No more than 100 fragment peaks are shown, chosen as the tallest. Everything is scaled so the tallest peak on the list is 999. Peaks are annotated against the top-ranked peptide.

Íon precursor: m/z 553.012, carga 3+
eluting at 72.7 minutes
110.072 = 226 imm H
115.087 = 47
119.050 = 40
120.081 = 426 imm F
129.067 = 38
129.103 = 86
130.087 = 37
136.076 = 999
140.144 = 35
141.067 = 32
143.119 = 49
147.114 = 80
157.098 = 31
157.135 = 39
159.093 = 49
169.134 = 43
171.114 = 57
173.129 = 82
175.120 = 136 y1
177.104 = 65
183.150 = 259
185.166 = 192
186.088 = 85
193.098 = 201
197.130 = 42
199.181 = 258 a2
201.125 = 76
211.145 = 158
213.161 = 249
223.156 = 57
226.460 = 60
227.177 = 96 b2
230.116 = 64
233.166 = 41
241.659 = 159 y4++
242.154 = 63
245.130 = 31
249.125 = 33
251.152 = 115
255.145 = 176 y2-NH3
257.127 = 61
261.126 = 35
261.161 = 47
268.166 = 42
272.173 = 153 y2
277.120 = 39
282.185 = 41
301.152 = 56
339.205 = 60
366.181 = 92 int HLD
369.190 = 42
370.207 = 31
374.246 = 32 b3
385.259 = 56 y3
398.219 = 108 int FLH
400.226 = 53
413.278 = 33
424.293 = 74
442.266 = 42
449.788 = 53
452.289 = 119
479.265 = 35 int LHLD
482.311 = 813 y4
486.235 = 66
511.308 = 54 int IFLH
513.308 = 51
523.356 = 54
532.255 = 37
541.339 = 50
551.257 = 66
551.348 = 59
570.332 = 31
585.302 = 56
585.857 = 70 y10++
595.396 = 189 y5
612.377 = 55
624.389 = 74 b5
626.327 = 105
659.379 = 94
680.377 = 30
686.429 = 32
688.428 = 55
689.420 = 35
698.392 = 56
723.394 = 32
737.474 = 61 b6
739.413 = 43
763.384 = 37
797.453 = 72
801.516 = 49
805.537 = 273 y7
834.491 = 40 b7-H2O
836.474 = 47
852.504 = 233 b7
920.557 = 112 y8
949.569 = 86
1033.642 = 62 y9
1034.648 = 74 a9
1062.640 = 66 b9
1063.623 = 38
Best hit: IIFLHLDPILPLPR (0.99)
Modifications: none; Molecular formula: C82H133N19O17; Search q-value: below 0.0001; Neutral mass: 1656.014 Da; Order taken from the database: P8-I9

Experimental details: Digested with trypsin. Precursor fragmentation: HCD.